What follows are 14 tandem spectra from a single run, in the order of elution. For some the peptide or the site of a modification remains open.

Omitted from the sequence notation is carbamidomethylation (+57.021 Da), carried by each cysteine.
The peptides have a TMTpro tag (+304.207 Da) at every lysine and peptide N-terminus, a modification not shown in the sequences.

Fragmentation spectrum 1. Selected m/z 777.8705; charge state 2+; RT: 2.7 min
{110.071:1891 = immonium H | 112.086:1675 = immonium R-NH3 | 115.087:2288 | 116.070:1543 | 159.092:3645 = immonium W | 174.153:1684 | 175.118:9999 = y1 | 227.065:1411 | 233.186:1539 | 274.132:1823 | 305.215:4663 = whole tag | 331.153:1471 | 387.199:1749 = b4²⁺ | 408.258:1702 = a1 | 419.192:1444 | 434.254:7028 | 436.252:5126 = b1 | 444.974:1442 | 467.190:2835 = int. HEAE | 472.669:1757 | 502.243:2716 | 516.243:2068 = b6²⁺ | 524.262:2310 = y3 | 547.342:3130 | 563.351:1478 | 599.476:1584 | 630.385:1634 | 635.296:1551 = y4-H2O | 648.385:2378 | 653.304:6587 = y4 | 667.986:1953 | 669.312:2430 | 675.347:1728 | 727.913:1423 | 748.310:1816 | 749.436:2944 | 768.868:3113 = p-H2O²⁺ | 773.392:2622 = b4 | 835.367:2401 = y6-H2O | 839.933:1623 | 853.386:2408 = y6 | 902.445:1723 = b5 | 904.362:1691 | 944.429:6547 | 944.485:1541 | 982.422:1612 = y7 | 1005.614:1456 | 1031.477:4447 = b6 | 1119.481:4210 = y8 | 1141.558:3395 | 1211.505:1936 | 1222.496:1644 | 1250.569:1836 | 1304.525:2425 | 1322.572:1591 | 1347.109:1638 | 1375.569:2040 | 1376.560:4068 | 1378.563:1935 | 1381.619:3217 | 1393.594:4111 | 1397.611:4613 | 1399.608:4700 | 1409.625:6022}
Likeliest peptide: MHEAEEWYR (0.99)
Matched intensity: 39%
Source protein: Glial fibrillary acidic protein (GFAP, P14136)
Organism: Homo sapiens
Peptide ends: one end was not made by the enzyme

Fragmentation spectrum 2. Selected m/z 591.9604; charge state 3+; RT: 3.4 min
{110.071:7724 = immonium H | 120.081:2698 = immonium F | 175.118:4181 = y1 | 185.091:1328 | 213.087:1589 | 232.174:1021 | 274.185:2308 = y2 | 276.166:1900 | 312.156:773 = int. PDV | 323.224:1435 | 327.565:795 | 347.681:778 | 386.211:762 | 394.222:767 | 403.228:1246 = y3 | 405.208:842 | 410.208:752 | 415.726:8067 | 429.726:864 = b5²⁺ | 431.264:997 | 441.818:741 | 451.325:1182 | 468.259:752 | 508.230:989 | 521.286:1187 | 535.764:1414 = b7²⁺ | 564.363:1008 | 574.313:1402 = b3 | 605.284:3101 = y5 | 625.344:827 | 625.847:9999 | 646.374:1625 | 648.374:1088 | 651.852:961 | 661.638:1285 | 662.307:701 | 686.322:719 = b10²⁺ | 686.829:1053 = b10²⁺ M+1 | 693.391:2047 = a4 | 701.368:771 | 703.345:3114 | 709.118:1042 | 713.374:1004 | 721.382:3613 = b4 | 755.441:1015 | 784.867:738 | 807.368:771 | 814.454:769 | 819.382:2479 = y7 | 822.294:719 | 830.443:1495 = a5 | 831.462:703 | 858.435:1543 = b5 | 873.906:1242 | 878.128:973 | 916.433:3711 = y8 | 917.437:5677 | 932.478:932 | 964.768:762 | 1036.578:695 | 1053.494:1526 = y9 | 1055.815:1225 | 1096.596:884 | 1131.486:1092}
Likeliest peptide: Q[-17.0265]ASFHPDVSDEVR (0.70)

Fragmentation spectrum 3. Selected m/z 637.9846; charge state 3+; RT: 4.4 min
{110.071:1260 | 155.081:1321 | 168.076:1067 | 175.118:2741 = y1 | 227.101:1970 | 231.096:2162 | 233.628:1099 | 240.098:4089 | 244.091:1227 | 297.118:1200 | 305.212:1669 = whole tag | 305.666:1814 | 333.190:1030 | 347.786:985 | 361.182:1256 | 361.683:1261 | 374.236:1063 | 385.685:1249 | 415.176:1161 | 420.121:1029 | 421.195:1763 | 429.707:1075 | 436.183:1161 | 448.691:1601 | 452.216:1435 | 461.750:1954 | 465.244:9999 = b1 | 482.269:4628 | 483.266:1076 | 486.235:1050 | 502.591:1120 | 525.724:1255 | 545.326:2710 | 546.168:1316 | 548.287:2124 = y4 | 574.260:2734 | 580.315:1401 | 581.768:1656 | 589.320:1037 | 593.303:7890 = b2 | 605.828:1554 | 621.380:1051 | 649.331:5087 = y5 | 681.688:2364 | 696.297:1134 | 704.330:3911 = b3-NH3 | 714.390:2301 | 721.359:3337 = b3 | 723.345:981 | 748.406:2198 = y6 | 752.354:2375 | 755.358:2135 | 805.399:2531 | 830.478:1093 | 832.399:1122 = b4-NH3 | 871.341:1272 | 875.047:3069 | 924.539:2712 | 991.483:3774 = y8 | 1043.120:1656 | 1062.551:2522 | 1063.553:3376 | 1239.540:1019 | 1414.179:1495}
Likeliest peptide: CQQQANEVTEIMR selected as M+1 (0.99)
Matched intensity: 33%
Source protein: Vesicle-associated membrane protein 5 (VAMP5, O95183)
Organism: Homo sapiens

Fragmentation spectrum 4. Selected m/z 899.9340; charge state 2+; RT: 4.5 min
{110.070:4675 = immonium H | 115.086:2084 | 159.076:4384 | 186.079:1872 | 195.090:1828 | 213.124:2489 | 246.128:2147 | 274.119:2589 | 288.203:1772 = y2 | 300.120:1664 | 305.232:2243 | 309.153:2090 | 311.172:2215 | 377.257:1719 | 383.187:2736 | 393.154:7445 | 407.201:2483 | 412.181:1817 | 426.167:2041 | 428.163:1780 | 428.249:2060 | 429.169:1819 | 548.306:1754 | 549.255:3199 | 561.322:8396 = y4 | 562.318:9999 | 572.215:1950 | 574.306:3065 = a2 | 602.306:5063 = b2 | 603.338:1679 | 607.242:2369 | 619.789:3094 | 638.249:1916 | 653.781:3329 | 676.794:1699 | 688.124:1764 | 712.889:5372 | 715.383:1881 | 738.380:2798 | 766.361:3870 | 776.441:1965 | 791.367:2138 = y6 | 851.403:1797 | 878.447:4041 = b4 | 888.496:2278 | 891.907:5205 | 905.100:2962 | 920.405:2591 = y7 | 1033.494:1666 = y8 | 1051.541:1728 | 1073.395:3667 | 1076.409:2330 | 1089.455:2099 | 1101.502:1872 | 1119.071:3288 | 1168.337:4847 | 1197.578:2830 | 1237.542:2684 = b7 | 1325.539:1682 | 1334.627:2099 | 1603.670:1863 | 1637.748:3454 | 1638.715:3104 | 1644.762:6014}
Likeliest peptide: CHYIEDDCLLR selected as M+1 (0.99)
Matched intensity: 19%
Source protein: ATP synthase subunit s, mitochondrial (DMAC2L, Q99766)
Organism: Homo sapiens

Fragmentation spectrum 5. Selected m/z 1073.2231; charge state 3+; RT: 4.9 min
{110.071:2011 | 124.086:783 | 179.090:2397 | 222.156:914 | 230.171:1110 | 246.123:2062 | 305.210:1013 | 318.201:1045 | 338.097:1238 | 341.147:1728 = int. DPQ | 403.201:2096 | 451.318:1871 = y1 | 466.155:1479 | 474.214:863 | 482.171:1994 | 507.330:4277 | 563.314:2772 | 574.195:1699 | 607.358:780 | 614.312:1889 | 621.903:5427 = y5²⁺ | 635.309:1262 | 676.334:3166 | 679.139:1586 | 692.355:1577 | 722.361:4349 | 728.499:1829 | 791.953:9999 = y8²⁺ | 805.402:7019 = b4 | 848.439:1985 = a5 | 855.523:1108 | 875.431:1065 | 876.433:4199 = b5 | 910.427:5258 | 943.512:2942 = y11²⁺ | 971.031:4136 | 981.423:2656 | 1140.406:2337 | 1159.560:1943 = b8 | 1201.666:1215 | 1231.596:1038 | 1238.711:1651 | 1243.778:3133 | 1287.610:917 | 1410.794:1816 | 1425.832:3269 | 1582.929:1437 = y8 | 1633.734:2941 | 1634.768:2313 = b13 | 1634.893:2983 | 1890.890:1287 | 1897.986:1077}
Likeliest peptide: EENQAGPEATTSDPQDLDMKK selected as M+1 (0.85)
Matched intensity: 33%
Source protein: Paralemmin-1 (PALM, O75781)
Organism: Homo sapiens

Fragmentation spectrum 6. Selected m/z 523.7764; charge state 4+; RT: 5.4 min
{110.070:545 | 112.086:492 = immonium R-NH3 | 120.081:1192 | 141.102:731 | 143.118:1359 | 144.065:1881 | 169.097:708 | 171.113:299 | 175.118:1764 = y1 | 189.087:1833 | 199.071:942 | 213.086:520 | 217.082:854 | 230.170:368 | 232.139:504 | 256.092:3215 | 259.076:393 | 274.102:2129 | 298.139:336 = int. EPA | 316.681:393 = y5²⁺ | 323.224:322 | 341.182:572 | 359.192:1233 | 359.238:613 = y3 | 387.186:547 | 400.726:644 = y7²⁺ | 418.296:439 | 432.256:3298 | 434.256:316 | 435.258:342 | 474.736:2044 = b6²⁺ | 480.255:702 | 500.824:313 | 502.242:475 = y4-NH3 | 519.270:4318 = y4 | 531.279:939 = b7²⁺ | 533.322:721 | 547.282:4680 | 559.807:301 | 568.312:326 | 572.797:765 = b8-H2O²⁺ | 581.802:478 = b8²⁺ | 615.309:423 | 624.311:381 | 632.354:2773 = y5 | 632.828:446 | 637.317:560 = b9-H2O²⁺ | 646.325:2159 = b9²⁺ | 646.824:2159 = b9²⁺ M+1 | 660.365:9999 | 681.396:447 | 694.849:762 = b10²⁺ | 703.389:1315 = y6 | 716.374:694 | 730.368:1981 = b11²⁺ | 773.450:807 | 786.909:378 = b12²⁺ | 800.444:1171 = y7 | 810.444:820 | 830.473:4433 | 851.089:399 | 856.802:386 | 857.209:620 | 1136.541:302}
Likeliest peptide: AGDREDITEPAICALR selected as M+1 (0.99)
Matched intensity: 34%
Source protein: Catenin beta-1 (CTNNB1, P35222)
Organism: Homo sapiens

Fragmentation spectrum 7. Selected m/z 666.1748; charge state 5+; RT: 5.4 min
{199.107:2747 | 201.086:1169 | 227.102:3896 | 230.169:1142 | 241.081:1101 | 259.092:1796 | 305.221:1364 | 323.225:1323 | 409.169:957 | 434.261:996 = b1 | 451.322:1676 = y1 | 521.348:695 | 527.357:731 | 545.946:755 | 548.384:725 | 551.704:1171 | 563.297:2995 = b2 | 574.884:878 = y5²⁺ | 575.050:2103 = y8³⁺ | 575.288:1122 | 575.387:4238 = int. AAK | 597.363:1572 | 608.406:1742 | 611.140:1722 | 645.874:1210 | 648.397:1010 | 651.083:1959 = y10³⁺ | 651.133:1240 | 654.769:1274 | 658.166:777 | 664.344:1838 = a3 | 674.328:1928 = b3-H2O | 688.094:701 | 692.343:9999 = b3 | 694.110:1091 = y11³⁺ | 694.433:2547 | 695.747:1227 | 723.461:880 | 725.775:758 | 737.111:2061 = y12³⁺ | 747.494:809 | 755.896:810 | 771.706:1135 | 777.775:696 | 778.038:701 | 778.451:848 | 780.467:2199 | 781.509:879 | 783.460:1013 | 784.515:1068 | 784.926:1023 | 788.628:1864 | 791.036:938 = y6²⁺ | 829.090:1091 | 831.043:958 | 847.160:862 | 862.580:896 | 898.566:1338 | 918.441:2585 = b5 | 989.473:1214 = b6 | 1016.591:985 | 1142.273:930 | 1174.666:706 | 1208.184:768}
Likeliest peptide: EEEPEAEEEEVAAKKS[-18.0106]PVK (0.85)
Matched intensity: 38%
Source protein: Neurofilament medium polypeptide (NEFM, P07197)
Organism: Homo sapiens

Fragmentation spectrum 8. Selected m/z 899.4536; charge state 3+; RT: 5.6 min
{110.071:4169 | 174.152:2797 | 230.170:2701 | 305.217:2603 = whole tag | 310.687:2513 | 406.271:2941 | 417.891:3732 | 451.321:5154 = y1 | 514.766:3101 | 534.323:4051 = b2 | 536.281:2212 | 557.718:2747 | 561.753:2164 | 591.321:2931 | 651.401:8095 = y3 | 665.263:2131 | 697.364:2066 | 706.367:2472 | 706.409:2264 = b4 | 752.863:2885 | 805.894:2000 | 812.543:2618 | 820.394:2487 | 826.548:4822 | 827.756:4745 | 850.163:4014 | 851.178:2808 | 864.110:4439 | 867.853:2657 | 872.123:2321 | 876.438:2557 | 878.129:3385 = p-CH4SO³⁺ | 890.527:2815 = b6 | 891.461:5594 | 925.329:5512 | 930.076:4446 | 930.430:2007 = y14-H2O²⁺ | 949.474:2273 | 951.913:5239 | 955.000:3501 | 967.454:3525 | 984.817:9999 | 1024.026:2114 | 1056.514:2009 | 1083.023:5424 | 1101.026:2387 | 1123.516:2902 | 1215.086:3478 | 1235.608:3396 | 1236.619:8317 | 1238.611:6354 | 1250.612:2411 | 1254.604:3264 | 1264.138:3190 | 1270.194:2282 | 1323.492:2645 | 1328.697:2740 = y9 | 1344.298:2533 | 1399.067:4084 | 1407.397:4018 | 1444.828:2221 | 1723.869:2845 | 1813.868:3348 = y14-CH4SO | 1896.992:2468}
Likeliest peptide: TQTAIASEDM[+15.9949]PNTLTEAEK with a sodium ion in place of a proton (+21.982 Da) (unlocalised) (0.40)

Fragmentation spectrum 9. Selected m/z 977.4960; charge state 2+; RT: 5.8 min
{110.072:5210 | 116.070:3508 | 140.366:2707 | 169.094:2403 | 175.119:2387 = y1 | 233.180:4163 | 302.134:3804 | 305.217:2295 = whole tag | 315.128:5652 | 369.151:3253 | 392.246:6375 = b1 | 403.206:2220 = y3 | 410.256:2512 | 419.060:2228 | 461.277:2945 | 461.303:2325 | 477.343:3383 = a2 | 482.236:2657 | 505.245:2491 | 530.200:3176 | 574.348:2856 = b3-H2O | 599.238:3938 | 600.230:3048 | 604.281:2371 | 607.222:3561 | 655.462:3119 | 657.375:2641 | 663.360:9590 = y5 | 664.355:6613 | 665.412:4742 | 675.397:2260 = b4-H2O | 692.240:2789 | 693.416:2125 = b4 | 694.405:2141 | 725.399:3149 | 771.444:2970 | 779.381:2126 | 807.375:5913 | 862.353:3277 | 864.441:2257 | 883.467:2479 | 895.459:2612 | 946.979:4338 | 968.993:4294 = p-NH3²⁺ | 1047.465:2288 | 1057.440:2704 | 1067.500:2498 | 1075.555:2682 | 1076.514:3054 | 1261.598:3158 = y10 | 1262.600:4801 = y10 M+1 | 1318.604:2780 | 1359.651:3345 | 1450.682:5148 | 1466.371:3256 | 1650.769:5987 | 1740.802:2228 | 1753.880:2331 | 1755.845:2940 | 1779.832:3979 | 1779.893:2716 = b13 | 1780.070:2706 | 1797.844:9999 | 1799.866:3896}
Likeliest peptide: SISTPEEQDFINNR (0.60)

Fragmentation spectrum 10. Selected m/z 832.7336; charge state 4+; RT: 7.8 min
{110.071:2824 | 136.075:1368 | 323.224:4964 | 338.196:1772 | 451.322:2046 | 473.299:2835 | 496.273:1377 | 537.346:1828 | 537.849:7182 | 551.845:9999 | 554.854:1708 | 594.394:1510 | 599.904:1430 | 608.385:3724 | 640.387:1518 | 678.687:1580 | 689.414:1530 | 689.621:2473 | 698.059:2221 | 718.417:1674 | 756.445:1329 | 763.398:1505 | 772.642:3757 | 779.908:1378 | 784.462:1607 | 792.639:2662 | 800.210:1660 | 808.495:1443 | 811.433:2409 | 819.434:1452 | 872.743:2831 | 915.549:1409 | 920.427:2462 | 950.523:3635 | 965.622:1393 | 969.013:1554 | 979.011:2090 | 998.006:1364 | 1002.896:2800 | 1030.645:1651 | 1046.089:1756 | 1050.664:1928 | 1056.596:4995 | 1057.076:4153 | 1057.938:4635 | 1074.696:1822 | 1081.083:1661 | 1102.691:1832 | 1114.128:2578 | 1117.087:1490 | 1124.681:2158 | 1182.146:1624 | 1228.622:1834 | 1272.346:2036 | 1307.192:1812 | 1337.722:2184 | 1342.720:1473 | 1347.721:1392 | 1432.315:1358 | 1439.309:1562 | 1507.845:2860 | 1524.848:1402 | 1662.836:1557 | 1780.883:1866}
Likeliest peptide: not identified

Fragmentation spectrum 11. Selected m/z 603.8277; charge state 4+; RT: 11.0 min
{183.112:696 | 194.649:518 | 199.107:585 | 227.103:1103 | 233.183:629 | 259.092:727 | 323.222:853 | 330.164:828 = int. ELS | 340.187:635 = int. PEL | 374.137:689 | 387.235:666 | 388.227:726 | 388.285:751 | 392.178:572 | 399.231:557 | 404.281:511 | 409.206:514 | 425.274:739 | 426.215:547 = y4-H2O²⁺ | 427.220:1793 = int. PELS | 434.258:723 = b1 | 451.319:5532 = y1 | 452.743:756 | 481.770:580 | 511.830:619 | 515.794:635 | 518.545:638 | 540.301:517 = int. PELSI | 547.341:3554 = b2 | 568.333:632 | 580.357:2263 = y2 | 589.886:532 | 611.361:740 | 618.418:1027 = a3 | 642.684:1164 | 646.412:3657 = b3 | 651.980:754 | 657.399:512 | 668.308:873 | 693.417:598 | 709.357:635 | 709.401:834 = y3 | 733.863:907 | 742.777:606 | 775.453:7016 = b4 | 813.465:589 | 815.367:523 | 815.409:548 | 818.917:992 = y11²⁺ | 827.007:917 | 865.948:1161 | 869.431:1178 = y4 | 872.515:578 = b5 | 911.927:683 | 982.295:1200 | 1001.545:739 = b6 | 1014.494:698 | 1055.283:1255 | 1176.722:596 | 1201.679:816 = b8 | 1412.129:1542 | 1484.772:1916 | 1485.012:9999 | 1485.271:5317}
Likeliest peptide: EIVEPELSIEVCEEK selected as M+1 (0.99)
Matched intensity: 40%
Source protein: Cytoskeleton-associated protein 5 (CKAP5, Q14008)
Organism: Homo sapiens

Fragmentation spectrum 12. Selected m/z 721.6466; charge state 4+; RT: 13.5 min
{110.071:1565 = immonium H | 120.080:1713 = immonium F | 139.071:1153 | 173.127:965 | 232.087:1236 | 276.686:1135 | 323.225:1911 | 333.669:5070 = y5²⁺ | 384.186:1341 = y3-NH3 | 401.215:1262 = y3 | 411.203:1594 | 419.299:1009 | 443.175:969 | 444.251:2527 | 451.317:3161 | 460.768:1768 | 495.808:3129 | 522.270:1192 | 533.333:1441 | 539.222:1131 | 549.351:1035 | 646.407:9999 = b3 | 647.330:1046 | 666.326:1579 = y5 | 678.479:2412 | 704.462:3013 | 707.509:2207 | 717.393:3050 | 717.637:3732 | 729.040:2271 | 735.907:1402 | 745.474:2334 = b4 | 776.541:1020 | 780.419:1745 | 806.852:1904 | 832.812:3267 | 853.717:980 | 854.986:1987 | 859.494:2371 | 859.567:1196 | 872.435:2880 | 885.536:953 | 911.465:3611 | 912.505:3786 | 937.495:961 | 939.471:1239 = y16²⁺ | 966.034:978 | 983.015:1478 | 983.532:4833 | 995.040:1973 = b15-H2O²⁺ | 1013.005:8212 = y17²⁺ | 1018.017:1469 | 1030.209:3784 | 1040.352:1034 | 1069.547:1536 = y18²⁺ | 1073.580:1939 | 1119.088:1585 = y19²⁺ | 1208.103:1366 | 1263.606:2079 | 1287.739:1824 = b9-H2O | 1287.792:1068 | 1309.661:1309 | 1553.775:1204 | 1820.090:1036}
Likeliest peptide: DLLVLFGGWTRPSPYPLHQPER selected as M+1 (0.90)
Matched intensity: 30%
Source protein: F-box only protein 42 (FBXO42, Q6P3S6)
Organism: Homo sapiens

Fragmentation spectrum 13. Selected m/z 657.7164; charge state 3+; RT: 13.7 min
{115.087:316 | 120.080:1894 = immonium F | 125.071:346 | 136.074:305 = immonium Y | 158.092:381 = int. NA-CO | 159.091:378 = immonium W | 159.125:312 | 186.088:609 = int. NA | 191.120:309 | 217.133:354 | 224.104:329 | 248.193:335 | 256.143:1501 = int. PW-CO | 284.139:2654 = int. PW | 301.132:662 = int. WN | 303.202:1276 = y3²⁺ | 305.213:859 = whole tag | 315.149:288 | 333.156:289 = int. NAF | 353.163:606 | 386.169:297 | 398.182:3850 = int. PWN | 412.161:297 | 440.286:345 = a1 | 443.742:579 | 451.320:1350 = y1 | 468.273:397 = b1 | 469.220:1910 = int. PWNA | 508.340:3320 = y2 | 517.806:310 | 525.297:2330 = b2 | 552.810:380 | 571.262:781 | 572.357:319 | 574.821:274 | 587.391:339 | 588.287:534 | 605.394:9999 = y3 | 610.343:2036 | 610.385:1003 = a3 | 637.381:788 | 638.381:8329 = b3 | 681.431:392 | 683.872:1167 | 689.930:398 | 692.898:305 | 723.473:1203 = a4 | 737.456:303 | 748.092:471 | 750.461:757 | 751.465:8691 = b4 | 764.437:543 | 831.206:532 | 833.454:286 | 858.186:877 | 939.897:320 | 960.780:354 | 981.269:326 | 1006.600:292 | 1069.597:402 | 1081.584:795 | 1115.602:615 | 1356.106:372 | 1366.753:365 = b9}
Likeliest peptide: YGIIPWNAFPGK (0.99)
Matched intensity: 73%
Source protein: Neuronal membrane glycoprotein M6-b (GPM6B, Q13491)
Organism: Homo sapiens
Peptide ends: one end was not made by the enzyme

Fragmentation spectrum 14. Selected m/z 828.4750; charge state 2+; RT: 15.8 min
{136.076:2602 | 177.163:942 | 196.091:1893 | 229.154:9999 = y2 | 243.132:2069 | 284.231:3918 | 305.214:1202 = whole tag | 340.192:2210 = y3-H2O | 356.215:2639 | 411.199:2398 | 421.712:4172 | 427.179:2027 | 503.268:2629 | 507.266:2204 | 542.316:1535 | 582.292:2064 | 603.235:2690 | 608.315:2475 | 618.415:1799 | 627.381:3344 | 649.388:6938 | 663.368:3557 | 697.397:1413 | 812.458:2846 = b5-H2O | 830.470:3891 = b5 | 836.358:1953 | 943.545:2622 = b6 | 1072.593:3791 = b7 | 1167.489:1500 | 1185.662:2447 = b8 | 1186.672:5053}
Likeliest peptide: EVEPALELLEPI (0.75)

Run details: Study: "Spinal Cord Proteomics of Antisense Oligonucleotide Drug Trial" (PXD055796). Origin (species): Homo sapiens. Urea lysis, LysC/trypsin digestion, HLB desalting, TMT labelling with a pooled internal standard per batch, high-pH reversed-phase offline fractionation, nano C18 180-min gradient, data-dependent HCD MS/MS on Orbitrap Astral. Experimental condition: run type: fraction series; material: spinal cord tissue; extract: high-pH reversed-phase peptide fraction; fraction: 49. Proteins were subjected to digestion with trypsin. Instrument used: Orbitrap Astral. Fragmentation used: HCD.